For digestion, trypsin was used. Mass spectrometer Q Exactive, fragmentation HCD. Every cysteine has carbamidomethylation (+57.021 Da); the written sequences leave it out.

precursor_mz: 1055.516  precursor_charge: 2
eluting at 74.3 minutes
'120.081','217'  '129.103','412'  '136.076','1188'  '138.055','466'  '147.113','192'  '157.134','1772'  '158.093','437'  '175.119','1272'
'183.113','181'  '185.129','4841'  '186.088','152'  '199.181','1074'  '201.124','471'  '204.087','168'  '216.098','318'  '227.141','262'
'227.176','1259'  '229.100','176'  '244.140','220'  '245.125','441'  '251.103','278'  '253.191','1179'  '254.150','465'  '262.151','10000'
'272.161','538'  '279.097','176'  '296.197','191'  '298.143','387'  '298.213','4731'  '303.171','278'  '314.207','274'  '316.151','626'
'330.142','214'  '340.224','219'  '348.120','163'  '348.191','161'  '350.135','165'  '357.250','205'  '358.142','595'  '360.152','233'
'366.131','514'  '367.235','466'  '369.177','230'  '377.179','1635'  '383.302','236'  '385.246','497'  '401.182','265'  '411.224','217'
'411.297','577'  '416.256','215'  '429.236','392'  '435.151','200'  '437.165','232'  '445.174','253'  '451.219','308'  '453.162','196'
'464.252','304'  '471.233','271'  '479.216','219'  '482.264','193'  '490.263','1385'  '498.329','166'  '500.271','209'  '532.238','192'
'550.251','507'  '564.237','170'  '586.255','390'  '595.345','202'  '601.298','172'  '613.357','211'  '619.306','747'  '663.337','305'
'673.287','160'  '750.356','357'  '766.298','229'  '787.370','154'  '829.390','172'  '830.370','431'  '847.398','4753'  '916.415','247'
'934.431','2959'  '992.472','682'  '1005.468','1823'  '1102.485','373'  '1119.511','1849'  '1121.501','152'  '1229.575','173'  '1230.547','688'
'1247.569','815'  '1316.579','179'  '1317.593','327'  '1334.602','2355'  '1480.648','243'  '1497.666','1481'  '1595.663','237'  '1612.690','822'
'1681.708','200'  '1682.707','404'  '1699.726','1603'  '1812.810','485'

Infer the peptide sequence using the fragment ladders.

The 2+ precursor ion, m/z 1055.516, has neutral mass 2109.017 Da.

Here is the y series, read from the C-terminus and starting from water plus a proton (19.018):
y1 175.119: +156.101 = R
y2 262.151: +87.032 = S
y3 377.179: +115.028 = D
y4 490.263: +113.084 = L/I
y5 619.306: +129.043 = E
y7 847.398: +228.092 = a gap consistent with D + L/I, or E + V, or M + P, or N + N
y8 934.431: +87.033 = S
y9 1005.468: +71.037 = A
y10 1119.511: +114.043 = N
y11 1247.569: +128.058 = Q
y12 1334.602: +87.033 = S
y13 1497.666: +163.064 = Y
y14 1612.690: +115.024 = D
y15 1699.726: +87.036 = S
y16 1812.810: +113.084 = L/I
What remains between the final y ion and the whole peptide (MH+)? 297.21 = a gap, not read here

b series, read from the N-terminus, beginning at a proton (1.007):
b2 185.129: +184.122 = a gap consistent with A + L/I
b3 298.213: +113.084 = L/I
b4 411.297: +113.084 = L/I
b5 498.329: +87.032 = S
b6 613.357: +115.028 = D

From these steps alone: [184.122]LLSDYSQNAS[228.092]ELDSR. L is written for L/I.

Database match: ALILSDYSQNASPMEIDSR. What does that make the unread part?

184.122: AL, 184.121 by calculation
228.092: PM, 228.093 by calculation
Peptide mass: 2109.005 Da (calculated).

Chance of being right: 0.99
Fragment annotation:
136.076: imm(Y)
157.134: a2
158.093: y1-NH3
175.119: y1
183.113: int(LS-H2O)
185.129: b2
186.088: int(NA)
199.181: int(LI-CO)
201.124: int(LS)
216.098: int(SQ)
227.176: int(LI)
229.100: int(PM)
244.140: y2-H2O
245.125: y2-NH3
251.103: int(YS)
262.151: y2
279.097: int(DY)
296.197: int(ILS-H2O)
298.213: b3
314.207: int(ILS)
316.151: int(LSD)
330.142: int(SQN)
348.120: int(SDY-H2O)
358.142: int(PME)
360.152: y3-NH3
366.131: int(SDY)
377.179: y3
383.302: a4
411.297: b4
429.236: int(ILSD)
445.174: int(SPME)
453.162: int(SDYS)
479.216: int(LSDY)
490.263: y4
498.329: b5
586.255: int(PMEID)
595.345: b6-H2O
601.298: y5-H2O
613.357: b6
619.306: y5
673.287: int(PMEIDS)
829.390: y7-H2O
830.370: y7-NH3
847.398: y7
916.415: y8-H2O
934.431: y8
1005.468: y9
1102.485: y10-NH3
1119.511: y10
1230.547: y11-NH3
1247.569: y11
1334.602: y12
1480.648: y13-NH3
1497.666: y13
1595.663: y14-NH3
1612.690: y14
1681.708: y15-H2O
1682.707: y15-NH3
1699.726: y15
1812.810: y16